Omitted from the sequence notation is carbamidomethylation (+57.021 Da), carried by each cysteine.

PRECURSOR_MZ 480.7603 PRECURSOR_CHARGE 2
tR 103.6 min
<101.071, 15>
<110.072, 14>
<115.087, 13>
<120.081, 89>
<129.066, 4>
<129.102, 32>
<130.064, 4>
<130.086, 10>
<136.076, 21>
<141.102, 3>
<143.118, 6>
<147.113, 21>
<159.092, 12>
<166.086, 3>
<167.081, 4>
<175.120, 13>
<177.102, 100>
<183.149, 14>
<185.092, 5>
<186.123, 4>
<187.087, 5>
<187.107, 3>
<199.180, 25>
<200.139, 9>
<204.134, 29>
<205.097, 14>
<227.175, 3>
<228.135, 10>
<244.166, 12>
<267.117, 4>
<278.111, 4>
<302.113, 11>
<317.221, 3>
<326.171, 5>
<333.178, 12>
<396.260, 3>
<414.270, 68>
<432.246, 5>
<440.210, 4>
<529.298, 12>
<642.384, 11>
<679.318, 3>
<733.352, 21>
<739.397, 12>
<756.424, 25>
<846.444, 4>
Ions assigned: [(147.11, "y(1)"), (204.13, "y(2)"), (317.22, "y(3)"), (414.27, "y(4)"), (529.30, "y(5)"), (642.38, "y(6)"), (756.42, "y(7)"), (205.10, "b(2)"), (129.10, "y(1)-H2O"), (130.09, "y(1)-NH3"), (186.12, "y(2)-H2O"), (187.11, "y(2)-NH3"), (396.26, "y(4)-H2O"), (739.40, "y(7)-NH3"), (187.09, "b(2)-H2O"), (302.11, "b(3)-NH3"), (177.10, "a(2)"), (200.14, "NL-CO internal"), (228.14, "NL internal"), (326.17, "LDP internal"), (440.21, "NLDP internal"), (120.08, "imm. F")]
Candidate: GFNLDPIGK
Confidence in the match: 99%
Modifications: none
Theoretical neutral mass: 959.5076 Da
Mass error: -1.6 ppm
Share of listed intensity explained: 68%
Cleavages seen: 7 of 8
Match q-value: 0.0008
Precursor neutral mass: 959.506 Da
Order not shown by the fragments: G1-F2

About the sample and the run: Enzyme: trypsin. Note that the instrument was Q Exactive.